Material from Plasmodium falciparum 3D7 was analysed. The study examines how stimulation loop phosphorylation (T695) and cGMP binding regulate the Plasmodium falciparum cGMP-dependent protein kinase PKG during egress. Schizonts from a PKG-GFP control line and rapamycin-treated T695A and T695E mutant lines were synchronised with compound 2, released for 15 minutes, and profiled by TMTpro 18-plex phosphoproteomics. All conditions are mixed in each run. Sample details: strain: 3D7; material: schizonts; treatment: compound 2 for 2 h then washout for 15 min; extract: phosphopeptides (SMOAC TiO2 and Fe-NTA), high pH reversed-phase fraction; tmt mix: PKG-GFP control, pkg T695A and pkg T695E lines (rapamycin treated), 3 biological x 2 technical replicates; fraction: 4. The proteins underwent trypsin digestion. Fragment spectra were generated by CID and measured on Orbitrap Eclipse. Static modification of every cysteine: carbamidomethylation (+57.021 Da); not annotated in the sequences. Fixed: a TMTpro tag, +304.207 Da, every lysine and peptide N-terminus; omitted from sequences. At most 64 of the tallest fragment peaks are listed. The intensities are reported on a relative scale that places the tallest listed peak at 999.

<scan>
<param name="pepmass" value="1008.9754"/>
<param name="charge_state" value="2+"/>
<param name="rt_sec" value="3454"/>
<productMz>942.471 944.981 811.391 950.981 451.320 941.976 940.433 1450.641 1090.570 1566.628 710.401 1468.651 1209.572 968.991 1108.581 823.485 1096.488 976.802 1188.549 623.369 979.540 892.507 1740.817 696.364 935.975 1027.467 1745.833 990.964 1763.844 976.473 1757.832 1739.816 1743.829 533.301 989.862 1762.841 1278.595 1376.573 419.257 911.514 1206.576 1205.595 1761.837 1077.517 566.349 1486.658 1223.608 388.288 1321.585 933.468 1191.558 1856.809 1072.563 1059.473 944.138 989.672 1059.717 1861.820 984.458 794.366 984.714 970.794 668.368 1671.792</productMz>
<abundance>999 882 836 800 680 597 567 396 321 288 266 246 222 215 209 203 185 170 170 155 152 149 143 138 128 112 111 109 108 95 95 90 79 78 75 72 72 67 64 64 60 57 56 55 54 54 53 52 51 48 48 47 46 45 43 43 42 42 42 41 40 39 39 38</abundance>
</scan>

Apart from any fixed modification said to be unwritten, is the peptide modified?
Yes, it is modified: phosphorylation on S7.

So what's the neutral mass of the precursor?
It is 2015.936 Da, since (m/z − 1.00728) × 2 gives that value.

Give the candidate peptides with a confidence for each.
NNYDESS[Phospho]LSGDK
Confidence: secure, 99%

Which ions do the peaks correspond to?
419.257: b1, 451.320: y1, 533.301: b2, 566.349: y2, 623.369: y3, 668.368: a3, 696.364: b3, 710.401: y4, 794.366: b4-NH3, 811.391: b4, 823.485: y5, 892.507: y6-H3PO4, 940.433: b5, 979.540: y7-H3PO4, 1027.467: b6, 1077.517: y7, 1096.488: b7-H3PO4, 1108.581: y8-H3PO4, 1188.549: y8-H2O, 1209.572: b8-H3PO4, 1223.608: y9-H3PO4, 1321.585: y9, 1376.573: b9-H2O, 1468.651: b11-H3PO4, 1566.628: b11

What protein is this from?
Copper-transporting ATPase (PF3D7_0904900, Q8I3A0), residues 2108 to 2119.